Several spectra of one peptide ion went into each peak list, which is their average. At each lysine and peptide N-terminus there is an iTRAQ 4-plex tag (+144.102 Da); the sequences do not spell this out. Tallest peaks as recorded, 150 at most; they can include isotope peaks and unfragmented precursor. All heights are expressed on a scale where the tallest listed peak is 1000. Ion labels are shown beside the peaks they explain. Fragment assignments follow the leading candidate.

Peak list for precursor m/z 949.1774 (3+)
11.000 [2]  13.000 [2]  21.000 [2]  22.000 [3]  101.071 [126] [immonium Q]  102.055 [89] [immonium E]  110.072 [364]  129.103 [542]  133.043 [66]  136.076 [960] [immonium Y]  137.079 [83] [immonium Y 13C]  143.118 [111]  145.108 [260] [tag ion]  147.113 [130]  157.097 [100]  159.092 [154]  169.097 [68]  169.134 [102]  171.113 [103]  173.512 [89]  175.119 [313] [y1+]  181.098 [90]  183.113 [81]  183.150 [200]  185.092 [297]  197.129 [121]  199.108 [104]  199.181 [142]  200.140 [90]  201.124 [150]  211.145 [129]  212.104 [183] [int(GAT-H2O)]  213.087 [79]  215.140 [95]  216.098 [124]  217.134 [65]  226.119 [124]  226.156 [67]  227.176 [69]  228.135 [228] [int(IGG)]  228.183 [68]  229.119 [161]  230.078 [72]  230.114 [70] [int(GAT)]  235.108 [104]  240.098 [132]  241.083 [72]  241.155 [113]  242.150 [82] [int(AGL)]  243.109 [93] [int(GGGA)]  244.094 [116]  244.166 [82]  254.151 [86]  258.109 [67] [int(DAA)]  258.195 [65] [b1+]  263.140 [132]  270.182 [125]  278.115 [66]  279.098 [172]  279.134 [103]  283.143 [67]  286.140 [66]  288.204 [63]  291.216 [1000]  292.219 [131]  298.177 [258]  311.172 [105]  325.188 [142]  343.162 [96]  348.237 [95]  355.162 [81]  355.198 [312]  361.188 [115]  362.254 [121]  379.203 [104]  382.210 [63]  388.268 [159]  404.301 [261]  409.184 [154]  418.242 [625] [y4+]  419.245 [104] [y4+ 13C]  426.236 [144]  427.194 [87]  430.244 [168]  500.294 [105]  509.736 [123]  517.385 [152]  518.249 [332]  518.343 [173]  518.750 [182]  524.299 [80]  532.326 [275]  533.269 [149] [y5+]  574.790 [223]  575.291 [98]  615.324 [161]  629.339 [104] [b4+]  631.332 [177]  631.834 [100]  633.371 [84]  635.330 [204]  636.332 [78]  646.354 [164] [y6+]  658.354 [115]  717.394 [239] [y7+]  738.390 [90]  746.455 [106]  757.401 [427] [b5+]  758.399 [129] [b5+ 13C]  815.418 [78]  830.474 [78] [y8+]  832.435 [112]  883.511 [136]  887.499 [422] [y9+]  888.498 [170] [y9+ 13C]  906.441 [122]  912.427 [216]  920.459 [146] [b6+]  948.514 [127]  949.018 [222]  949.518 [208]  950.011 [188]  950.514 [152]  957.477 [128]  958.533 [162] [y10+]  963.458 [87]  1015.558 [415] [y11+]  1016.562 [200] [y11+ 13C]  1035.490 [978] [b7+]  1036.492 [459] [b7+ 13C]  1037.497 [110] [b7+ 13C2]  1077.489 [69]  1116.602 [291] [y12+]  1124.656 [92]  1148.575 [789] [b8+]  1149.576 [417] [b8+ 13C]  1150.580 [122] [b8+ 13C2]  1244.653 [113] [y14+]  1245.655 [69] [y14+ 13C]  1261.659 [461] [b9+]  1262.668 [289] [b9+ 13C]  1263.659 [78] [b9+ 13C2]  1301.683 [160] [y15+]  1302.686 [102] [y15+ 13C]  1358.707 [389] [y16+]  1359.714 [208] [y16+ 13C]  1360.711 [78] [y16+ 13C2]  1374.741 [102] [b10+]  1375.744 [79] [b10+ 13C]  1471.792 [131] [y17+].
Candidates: {"LQENQYDLLIIGGGATGAGLALDAATR": "99%"}
Monoisotopic mass: 2844.5103 Da | Explained intensity: 45% | Order taken from the database: Q2-N4, G14-A15, A24-T26

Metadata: The sample originates from Plasmodium falciparum. Fragmentation mode: HCD.